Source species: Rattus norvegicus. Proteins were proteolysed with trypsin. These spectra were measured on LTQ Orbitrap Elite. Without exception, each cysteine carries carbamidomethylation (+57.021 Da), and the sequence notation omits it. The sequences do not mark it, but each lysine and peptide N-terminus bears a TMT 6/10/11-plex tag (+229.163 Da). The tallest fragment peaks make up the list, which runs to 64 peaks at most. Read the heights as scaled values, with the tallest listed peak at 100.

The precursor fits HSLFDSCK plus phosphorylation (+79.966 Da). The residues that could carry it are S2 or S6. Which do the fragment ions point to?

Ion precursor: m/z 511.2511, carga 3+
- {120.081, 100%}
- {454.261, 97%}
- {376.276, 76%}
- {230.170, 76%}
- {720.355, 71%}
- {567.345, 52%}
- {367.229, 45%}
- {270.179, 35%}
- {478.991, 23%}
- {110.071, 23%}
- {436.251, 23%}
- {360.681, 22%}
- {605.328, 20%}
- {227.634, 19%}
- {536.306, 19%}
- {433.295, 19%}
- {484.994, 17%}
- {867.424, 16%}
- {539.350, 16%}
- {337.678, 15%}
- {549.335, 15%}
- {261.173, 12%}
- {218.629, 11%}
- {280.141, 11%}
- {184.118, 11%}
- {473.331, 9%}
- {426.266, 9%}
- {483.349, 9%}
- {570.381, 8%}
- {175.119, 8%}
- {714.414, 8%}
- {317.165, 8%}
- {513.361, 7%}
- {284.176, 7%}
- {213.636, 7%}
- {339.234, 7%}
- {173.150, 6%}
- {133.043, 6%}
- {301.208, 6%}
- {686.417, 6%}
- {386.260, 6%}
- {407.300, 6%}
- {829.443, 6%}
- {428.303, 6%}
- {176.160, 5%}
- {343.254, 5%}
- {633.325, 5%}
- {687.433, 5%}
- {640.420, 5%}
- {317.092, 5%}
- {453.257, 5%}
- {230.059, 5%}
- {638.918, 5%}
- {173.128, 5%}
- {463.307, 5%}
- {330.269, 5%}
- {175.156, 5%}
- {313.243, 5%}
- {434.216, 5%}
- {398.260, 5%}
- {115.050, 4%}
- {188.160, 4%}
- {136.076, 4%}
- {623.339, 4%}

The answer is S6, corresponding to HSLFDS(ph)CK. On the basis of b2++ at 227.634, b2 at 454.261 and b3 at 567.345, the site that fits is S6, not S2.

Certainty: 99%
Peak identities: 110.071: immonium H, 120.081: immonium F, 133.043: immonium C(cam), 184.118: b1++, 218.629: b2-H2O++, 227.634: b2++, 230.170: tag ion, 284.176: b3++, 339.234: a1, 360.681: y4-H3PO4++, 367.229: b1, 376.276: y1, 426.266: a2, 434.216: y5-H3PO4++, 436.251: b2-H2O, 454.261: b2, 536.306: y2, 539.350: a3, 549.335: b3-H2O, 567.345: b3, 605.328: y3-H3PO4, 686.417: a4, 714.414: b4, 720.355: y4-H3PO4, 829.443: b5, 867.424: y5-H3PO4